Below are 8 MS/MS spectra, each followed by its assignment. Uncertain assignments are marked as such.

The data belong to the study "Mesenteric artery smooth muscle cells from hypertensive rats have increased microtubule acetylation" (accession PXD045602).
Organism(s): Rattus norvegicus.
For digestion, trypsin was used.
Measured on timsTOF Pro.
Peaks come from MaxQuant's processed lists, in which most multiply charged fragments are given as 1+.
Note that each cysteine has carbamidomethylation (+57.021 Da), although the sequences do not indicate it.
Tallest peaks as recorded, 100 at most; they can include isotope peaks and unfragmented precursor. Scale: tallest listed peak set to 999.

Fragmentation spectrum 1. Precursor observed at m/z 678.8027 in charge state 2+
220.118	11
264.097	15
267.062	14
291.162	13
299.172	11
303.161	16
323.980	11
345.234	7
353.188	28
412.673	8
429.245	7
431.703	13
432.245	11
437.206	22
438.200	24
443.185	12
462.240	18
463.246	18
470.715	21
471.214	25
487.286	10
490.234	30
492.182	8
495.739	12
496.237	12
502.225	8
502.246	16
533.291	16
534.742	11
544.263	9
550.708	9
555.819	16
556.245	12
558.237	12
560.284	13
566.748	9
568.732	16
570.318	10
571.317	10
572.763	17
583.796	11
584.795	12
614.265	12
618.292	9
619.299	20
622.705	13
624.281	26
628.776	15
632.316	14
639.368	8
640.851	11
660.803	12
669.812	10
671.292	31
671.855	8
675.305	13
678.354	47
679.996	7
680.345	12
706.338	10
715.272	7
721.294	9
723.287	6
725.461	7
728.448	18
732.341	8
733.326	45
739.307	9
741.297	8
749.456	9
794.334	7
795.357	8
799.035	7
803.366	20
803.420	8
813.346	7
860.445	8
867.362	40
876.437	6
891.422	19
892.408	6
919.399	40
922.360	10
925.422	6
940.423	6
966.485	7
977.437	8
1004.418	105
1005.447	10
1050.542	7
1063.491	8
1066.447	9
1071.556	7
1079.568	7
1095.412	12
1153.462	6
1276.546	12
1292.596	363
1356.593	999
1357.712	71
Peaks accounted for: y3 291.162; y4 438.200; b4 544.263; b9-17^2+ 568.732; precursor-18^2+ 669.812; y7 813.346; a7 891.422; b7 919.399; b8 1066.447; b9 1153.462
Peptide: RNICLM[Oxidation]DM[Oxidation]SGK - possible

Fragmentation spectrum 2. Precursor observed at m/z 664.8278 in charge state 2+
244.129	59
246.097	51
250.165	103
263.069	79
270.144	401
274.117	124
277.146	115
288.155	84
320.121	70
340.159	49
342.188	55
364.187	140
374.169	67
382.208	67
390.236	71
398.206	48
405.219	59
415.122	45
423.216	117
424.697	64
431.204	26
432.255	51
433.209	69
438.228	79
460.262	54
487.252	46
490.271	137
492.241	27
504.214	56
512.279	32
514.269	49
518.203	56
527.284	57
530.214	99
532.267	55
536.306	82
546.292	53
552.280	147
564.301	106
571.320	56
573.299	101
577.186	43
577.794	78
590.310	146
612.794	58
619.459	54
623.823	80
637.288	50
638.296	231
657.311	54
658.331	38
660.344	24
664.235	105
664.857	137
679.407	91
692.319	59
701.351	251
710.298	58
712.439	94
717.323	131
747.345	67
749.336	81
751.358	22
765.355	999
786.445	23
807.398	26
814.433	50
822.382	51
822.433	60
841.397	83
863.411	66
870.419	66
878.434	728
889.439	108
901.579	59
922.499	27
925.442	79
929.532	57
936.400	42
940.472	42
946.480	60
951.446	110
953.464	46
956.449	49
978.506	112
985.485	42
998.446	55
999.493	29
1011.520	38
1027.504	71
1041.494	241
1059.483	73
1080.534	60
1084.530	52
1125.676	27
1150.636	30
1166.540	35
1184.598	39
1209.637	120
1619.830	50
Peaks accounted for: b3-18 270.144; b3 288.155; internal-SLY 364.187; y6-18^2+ 374.169; internal-LYL 390.236; y7-17^2+ 431.204; b4-18 433.209; internal-LQM[Oxidation]D 504.214; a5 536.306; b5-18 546.292; b5 564.301; y5-64 573.299; y9^2+ 577.794; y10-17^2+ 612.794; y5 637.288; y6-64 701.351; y6-18 747.345; y6 765.355; y7-64 814.433; b7-17 822.382; y7 878.434; b8-18 936.400; y8 1041.494
Peptide: SSLYLQM[Oxidation]DSLR - confident
Share of listed intensity explained: 42% | Backbone bonds with an ion: 5 of 10

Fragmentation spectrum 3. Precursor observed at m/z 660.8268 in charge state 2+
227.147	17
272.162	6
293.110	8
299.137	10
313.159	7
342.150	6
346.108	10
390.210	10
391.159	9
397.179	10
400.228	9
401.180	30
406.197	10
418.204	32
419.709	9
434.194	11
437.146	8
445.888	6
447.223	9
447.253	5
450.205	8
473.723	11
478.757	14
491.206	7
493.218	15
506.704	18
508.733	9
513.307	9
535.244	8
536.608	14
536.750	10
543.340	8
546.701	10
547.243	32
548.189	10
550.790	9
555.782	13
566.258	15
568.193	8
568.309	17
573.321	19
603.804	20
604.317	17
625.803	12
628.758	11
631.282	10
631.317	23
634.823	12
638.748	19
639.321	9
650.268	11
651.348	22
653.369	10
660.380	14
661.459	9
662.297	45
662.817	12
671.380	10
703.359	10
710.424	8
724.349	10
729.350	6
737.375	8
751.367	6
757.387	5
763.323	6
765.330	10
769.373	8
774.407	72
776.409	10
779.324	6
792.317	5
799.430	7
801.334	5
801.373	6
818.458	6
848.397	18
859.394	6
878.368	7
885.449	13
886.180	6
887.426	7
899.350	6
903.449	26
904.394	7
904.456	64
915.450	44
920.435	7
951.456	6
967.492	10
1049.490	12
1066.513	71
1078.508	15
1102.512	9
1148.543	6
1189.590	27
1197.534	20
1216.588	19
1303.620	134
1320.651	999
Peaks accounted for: b2 293.110; y3-17 401.180; b3 406.197; y3 418.204; y4 547.243; y6 757.387; b7 774.407; b8-18 885.449; b8 903.449; y8 915.450; precursor 1320.651
Peptide: YELTGLPEQDR - probable
Share of listed intensity explained: 51% | Backbone bonds with an ion: 5 of 10 | Protein: Tyrosine-protein kinase (Abl2, A0A8I5ZY28) | Protein positions: 684-694

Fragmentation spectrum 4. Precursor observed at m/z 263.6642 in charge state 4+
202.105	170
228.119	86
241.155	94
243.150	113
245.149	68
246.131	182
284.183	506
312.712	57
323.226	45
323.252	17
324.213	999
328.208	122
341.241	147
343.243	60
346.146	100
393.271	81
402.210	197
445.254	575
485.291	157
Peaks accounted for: y4^2+ 243.150; b5^2+ 284.183; a3 343.243; y4 485.291
Peptide: RTLVPGPRR - unlikely

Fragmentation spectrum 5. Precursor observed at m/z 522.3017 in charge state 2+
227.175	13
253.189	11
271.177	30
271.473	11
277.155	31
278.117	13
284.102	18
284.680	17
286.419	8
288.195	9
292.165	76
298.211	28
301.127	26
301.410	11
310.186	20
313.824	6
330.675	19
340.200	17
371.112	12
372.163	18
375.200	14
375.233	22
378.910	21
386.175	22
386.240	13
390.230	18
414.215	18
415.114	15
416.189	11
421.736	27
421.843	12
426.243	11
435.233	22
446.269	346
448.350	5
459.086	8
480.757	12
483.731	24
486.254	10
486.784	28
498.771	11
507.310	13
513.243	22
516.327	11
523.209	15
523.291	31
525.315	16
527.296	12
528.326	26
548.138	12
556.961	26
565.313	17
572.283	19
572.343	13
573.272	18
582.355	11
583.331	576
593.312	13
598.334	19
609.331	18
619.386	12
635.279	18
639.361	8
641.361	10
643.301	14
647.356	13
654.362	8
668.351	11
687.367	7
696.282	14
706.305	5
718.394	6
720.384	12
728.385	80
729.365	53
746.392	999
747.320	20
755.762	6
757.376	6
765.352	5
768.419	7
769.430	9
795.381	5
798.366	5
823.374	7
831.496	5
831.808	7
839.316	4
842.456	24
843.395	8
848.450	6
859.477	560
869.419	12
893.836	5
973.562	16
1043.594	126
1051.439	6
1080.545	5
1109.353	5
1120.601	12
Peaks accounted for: internal-LI 227.175; y2-17 271.177; internal-IY 277.155; y5^2+ 292.165; b3 298.211; internal-YH 301.127; internal-YHA 372.163; y3 375.233; internal-IYH 414.215; b8-18^2+ 426.243; y4 446.269; y8^2+ 486.784; internal-LIYH 527.296; y5-18 565.313; y5 583.331; b5 598.334; y6-18 728.385; y6-17 729.365; y6 746.392; y7-17 842.456; y7 859.477; precursor 1043.594
Peptide: ALIYHASIR - confident
Share of listed intensity explained: 76% | Backbone bonds with an ion: 6 of 8 | Protein: Ig-like domain-containing protein (ENSRNOG00000063277, A0A8I6G8P8) | Protein positions: 71-79

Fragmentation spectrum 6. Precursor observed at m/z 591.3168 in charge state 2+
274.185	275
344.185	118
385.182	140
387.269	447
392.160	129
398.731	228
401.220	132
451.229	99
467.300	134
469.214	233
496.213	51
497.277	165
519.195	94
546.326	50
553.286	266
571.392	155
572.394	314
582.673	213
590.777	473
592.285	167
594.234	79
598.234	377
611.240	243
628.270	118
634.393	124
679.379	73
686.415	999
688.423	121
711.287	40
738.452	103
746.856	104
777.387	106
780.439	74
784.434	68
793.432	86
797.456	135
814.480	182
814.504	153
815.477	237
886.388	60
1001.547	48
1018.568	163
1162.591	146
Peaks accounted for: y2 274.185; y3 387.269; b5 496.213; y5 571.392; b6 611.240; y6 686.415
Peptide: EGTHADIALVR - probable
Share of listed intensity explained: 28% | Backbone bonds with an ion: 4 of 10 | Protein: Serine protease 22 (Prss22, D4AAE4) | Protein positions: 136-146

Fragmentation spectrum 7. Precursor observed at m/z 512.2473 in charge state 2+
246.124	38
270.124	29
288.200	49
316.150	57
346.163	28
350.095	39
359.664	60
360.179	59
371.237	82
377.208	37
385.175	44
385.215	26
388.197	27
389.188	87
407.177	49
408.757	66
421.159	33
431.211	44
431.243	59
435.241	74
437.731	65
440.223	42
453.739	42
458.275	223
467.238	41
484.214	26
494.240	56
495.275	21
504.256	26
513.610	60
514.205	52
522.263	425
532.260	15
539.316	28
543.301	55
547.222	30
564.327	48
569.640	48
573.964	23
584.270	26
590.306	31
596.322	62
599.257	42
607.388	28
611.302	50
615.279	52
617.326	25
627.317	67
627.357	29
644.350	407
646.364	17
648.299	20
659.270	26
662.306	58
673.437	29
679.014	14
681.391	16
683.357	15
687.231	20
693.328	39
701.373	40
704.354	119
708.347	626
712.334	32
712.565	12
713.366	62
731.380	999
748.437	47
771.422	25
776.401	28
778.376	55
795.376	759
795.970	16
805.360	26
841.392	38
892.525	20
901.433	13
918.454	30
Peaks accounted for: y2 288.200; b3 316.150; y5-17^2+ 346.163; y3-64 371.237; y6-18^2+ 389.188; y3 435.241; b4-18 484.214; y4-18 504.256; y4 522.263; y5-64 644.350; y5 708.347; y6-64 731.380; y6 795.376
Peptide: DLSWSM[Oxidation]LR - confident
Share of listed intensity explained: 58% | Backbone bonds with an ion: 5 of 7 | Protein: C4b-binding protein alpha chain (C4bpa, Q63514) | Protein positions: 315-322

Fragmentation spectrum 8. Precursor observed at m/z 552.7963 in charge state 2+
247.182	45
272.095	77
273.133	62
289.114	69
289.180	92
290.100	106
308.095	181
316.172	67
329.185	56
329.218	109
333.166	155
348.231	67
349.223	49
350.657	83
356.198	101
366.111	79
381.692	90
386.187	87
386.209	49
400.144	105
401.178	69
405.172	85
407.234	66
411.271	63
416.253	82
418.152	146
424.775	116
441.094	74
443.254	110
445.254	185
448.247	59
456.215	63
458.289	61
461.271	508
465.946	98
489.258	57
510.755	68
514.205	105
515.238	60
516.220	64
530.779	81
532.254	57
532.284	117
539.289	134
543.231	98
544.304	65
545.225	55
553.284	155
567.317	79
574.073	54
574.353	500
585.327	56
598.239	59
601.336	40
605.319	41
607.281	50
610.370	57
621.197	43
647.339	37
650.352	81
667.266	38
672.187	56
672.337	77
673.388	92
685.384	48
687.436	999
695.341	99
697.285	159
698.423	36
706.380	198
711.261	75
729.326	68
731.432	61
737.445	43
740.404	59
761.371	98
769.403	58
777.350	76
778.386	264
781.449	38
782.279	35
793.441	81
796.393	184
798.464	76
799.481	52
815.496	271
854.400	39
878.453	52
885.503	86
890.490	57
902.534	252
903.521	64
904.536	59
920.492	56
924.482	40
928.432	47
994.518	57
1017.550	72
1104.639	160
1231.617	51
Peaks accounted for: b3 290.100; b5-18 400.144; b5 418.152; y8-17^2+ 443.254; y5 687.436; y7-17 798.464; y7 815.496; y8-17 885.503; y8 902.534; y9 1017.550
Peptide: SDSGASRLRR - probable
Share of listed intensity explained: 22% | Backbone bonds with an ion: 4 of 9 | Protein: Exocyst complex component 8 (Exoc8, O54924) | Protein positions: 2-11